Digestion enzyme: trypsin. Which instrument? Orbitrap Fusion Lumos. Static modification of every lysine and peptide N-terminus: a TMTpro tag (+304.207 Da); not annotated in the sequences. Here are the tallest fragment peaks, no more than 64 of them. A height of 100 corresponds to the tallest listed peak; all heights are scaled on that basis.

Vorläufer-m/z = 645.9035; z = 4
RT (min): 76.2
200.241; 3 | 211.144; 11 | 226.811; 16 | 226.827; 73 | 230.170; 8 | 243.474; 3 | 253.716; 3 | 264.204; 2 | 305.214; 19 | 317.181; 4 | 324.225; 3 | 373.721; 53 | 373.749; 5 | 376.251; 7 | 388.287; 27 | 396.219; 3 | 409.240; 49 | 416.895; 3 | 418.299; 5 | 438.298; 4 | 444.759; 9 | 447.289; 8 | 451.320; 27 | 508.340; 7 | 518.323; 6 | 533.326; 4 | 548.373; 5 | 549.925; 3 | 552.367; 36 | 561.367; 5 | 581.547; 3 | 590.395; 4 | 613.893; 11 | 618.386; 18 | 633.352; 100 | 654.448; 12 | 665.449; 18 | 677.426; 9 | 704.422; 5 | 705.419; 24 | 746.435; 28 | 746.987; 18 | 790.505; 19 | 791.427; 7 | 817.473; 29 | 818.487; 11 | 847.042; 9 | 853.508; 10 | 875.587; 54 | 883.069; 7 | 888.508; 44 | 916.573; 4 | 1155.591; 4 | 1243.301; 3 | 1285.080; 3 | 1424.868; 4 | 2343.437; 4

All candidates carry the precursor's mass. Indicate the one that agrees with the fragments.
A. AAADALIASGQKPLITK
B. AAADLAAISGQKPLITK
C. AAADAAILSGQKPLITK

Choose B, AAADLAAISGQKPLITK.

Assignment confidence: confident, 99%
Ions assigned: 211.144 -> internal-PL, 305.214 -> intact tag, 324.225 -> y3-H2O^2, 376.251 -> b1, 438.298 -> y5^2, 447.289 -> b2, 451.320 -> y1, 518.323 -> b3, 552.367 -> y2, 561.367 -> internal-QK, 618.386 -> internal-GQK, 633.352 -> b4, 654.448 -> y6^2, 665.449 -> y3, 705.419 -> internal-SGQK, 746.435 -> b5, 746.987 -> y8^2, 790.505 -> y9^2, 817.473 -> b6, 847.042 -> y10^2, 853.508 -> b12^2, 875.587 -> y5, 888.508 -> b7